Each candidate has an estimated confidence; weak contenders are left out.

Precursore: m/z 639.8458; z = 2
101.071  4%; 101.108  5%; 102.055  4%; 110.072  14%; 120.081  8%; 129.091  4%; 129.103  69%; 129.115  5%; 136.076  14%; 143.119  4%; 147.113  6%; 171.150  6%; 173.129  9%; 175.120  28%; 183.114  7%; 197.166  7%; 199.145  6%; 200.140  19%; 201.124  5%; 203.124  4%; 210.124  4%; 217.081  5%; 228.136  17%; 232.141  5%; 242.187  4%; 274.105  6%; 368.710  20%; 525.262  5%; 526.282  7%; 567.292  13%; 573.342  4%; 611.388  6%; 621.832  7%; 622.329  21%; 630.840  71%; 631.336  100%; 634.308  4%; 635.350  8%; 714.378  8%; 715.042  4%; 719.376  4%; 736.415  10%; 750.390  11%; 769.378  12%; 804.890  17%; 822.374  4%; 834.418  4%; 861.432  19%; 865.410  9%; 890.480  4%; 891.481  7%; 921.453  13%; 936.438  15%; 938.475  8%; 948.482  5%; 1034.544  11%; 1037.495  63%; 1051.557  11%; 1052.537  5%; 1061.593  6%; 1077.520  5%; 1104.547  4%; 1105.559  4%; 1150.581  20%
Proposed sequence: KITADDFEALR - 90%
Mods: none
Chemical formula: C56H91N15O19
Calculated monoisotopic mass: 1277.6616 Da
Bond coverage: 7 of 10
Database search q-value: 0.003
Protein match: Molybdopterin molybdenumtransferase (SAMN02745219_01155, A0A1M6E9K1)
Order not fixed by the main ion series: F7-L10
Assignments:
ion	m/z
y1	175.120
y5	635.350
y6	750.390
y7	865.410
y8	936.438
y9	1037.495
y10	1150.581
b2	242.187
a1	101.108
p-H2O^2	630.840
p-NH3^2	631.336
Imm-E	102.055
Imm-F	120.081
Imm-R	129.115

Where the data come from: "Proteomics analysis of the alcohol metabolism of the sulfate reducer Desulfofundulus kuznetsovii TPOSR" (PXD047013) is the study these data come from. Material from Desulfofundulus sp. TPOSR was analysed. Cell pellets sonicated in Tris-HCl, reduced (DTT), denatured (urea), alkylated (acrylamide), protein aggregation capture on magnetic beads, trypsin digestion, C8 cleanup; nanoLC C18 50 min gradient, Orbitrap Exploris 480 MS/MS, label-free quantification. Digestion of the proteins employed trypsin. The instrument in this experiment was Orbitrap Exploris 480; ions were fragmented by HCD.